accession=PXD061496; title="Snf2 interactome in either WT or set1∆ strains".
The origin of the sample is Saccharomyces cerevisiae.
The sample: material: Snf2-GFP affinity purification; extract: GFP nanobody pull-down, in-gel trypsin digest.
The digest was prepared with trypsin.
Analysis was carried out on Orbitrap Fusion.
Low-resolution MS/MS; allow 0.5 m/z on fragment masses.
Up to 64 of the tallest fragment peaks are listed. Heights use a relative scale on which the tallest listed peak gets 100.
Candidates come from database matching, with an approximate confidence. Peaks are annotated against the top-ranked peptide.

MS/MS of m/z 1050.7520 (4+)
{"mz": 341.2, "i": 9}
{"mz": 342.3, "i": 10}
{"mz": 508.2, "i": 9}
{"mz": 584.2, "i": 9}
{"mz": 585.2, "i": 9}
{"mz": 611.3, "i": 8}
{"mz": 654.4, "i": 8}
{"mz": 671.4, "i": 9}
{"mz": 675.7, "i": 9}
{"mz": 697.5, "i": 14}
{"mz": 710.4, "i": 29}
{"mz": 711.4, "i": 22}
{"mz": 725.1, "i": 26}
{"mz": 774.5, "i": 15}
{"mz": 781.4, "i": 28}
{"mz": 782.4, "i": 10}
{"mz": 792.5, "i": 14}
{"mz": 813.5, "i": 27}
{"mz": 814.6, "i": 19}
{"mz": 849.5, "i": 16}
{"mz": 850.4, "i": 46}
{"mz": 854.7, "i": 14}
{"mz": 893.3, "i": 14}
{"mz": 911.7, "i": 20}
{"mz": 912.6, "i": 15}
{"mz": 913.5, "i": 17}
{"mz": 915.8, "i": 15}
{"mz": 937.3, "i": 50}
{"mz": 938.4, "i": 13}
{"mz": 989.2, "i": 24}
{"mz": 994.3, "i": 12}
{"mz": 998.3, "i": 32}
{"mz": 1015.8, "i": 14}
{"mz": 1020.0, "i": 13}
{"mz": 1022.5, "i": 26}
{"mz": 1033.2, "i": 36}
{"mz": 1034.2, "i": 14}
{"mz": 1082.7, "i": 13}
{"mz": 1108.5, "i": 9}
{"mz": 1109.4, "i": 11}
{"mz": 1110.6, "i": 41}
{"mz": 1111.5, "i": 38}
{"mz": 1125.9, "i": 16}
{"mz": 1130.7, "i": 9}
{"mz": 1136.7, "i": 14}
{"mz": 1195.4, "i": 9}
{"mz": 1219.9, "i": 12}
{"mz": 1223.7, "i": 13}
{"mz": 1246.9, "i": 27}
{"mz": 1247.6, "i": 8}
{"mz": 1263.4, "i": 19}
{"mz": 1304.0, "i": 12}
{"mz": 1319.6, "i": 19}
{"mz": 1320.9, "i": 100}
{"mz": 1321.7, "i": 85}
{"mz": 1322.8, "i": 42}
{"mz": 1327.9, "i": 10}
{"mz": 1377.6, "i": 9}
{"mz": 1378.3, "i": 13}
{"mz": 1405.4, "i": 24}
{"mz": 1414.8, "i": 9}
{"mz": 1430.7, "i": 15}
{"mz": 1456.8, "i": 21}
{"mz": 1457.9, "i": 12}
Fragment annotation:
* 710.4 = y5
* 781.4 = y6 +A
* 1110.6 = y9 +SIE
* 1223.7 = y10 +I
* 1320.9 = y11 +P
* 725.1 = y12²⁺ +K
* 774.5 = y13²⁺ +V
* 1246.9 = y22²⁺
* 915.8 = y24³⁺ +HN(+0.98)
* 1015.8 = y27³⁺ +GEN
* 813.5 = b7
* 1456.8 = b13
* 782.4 = y6 iso1
* 1321.7 = y11 iso1
* 1457.9 = b13 iso1
Hits:
- NPFN(+0.98)KPNIETGENHN(+0.98)GQSISNENDVKPISIEAPQFYR (confidence 20%)
- NPFNKPN(+0.98)IETGENHN(+0.98)GQSISNENDVKPISIEAPQFYR (confidence 10%)
- N(+0.98)PFNKPNIETGENHN(+0.98)GQSISNENDVKPISIEAPQFYR (confidence 10%)
- NPFNKPNIETGEN(+0.98)HN(+0.98)GQSISNENDVKPISIEAPQFYR (confidence 5%)
The doubt is over which residue is modified.
Neutral mass: 4198.979 Da